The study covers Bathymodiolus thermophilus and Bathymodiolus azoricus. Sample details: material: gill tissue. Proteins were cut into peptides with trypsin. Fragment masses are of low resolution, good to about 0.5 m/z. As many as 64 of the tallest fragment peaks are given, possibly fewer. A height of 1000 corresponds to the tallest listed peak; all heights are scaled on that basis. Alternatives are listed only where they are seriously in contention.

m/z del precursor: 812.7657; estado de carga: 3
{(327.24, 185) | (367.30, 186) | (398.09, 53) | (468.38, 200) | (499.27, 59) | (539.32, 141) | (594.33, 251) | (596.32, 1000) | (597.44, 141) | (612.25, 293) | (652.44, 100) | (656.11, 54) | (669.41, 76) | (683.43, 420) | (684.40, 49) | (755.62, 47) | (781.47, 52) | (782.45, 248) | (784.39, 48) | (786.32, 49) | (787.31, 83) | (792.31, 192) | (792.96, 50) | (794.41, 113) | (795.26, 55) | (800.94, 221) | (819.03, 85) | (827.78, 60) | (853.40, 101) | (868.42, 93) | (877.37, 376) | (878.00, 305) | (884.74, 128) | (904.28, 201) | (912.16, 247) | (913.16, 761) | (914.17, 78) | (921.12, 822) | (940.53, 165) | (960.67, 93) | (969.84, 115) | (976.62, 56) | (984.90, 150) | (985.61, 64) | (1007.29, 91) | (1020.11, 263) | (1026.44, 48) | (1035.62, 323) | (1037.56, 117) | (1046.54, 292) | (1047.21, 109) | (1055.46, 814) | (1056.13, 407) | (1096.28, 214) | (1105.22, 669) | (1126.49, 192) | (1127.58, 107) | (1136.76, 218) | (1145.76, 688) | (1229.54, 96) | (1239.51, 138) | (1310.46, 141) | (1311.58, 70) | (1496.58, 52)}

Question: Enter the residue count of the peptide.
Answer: 25 residues.

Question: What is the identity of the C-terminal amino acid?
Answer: Lysine, symbol K.

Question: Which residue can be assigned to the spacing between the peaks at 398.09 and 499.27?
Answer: The gap comes to 101.18. The residue that fits is threonine (T), residue mass 101.05.

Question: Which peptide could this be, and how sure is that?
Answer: NLVATIGDGTIALAWSAVSGATGYK - 0.99

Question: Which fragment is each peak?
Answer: 367.30: y3 +GYK | 468.38: y4 +T | 539.32: y5 +A | 596.32: y6 +G | 683.43: y7 +S | 782.45: y8 +V | 853.40: y9 +A | 940.53: y10 +S | 884.74: y18++ | 913.16: y19++ +G | 969.84: y20++ +I | 1020.11: y21++ +T | 1105.22: y23++ +VA | 327.24: b3 +NLV | 398.09: b4 +A | 499.27: b5 +T | 612.25: b6 +I | 669.41: b7 +G | 784.39: b8 +D | 1496.58: b15 | 792.31: b16++ +S | 877.37: b18++ +AV | 921.12: b19++ +S | 984.90: b21++ +GA | 1035.62: b22++ +T | 1145.76: b24++ +GY | 960.67: y20-H2O++ | 1046.54: y22-H2O++ | 1096.28: y23-H2O++ | 594.33: b6-H2O | 652.44: b7-NH3 | 1037.56: b11-H2O | 819.03: b17-H2O++ | 868.42: b18-H2O++ | 912.16: b19-H2O++ | 1026.44: b22-H2O++ | 1136.76: b24-H2O++ | 1055.46: y22++ or b11 | 1126.49: y11 or b12 | 1310.46: y13 or b14 | 597.44: y6 isotope | 684.40: y7 isotope

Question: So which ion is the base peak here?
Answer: The peak at m/z 596.32 is y6: the last 6 residues (GATGYK), charge 1+.

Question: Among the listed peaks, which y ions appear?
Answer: y3, y4, y5, y6, y7, y8, y9, y10, y18, y19, y20, y21 and y23.

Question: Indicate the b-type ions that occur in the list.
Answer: b3, b4, b5, b6, b7, b8, b15, b16, b18, b19, b21, b22 and b24.

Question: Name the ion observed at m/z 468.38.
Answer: The peak at m/z 468.38 belongs to y4, i.e. the last 4 residues (TGYK), charge 1+.